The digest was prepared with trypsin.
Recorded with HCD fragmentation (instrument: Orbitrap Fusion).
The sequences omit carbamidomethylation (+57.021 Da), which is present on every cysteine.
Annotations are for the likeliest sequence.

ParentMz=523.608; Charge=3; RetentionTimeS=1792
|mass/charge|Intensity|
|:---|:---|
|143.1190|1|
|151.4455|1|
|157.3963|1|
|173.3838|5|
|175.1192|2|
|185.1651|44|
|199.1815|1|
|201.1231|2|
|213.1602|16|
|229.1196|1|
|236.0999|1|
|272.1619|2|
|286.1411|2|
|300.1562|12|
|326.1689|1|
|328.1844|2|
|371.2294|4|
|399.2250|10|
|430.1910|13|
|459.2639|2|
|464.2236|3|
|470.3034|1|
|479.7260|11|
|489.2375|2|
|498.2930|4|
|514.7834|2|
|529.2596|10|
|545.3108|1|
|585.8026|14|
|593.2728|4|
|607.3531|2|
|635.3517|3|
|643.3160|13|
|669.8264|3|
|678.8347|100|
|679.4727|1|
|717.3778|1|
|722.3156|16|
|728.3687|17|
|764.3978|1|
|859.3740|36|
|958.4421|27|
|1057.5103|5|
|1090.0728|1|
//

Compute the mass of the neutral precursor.
Applying (m/z − 1.00728) × 3 yields 1567.802 Da.

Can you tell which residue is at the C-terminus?
R = arginine.

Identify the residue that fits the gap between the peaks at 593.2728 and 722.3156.
For a gap of 129.0428, the match is glutamate (E), with residue mass 129.0426.

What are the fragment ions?
175.1192 -> y1 +R, 593.2728 -> y5, 722.3156 -> y6 +E, 859.3740 -> y7 +H, 430.1910 -> y7^2+, 958.4421 -> y8 +V, 479.7260 -> y8^2+, 1057.5103 -> y9 +V, 529.2596 -> y9^2+, 585.8026 -> y10^2+ +L, 643.3160 -> y11^2+ +D, 678.8347 -> y12^2+ +A, 728.3687 -> y13^2+ +V, 213.1602 -> b2 +LV, 399.2250 -> b4 +AD, 669.8264 -> y12-18^2+, 185.1651 -> a2, 371.2294 -> a4, 201.1231 -> DL-28 internal, 229.1196 -> DL internal, 286.1411 -> VAD internal, 300.1562 -> ADL internal

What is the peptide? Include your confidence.
  LVADLVVHEESMAR (prob. 0.99)

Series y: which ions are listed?
y1, y5, y6, y7, y8, y9, y10, y11, y12 and y13.

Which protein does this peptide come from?
Adenylosuccinate lyase (purB, A0A0D8FWF8), residues 334 to 347.